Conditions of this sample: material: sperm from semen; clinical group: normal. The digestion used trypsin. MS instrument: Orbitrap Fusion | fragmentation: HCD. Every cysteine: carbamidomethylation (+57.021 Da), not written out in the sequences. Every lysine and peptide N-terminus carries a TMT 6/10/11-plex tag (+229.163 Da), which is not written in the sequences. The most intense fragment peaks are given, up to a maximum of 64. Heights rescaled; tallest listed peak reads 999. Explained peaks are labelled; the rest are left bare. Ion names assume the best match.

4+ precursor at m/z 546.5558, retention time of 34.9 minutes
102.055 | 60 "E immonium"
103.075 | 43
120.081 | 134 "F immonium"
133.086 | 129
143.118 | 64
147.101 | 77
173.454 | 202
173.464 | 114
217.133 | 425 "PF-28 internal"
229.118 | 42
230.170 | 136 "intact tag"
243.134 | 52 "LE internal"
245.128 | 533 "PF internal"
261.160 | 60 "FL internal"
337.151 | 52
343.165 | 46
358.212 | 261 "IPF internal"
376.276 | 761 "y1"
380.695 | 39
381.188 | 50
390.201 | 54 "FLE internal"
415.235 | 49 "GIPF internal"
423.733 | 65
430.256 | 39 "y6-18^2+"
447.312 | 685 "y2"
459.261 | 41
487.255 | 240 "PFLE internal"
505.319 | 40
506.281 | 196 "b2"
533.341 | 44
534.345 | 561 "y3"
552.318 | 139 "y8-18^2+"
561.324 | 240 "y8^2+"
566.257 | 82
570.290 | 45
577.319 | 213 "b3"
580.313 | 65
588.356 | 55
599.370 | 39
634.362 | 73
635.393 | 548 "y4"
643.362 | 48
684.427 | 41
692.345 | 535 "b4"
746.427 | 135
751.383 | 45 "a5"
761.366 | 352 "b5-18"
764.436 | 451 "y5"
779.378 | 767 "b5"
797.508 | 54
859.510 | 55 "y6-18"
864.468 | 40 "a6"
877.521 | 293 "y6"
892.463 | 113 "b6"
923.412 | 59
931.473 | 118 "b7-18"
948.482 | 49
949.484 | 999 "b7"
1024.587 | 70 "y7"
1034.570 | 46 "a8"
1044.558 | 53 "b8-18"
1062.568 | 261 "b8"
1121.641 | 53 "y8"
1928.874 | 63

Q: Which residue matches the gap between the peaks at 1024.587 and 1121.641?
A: Subtraction gives 97.054, which matches the residue mass of proline (P) (97.053).

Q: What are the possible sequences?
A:
1. EFADSLGIPFLETSAK | 0.99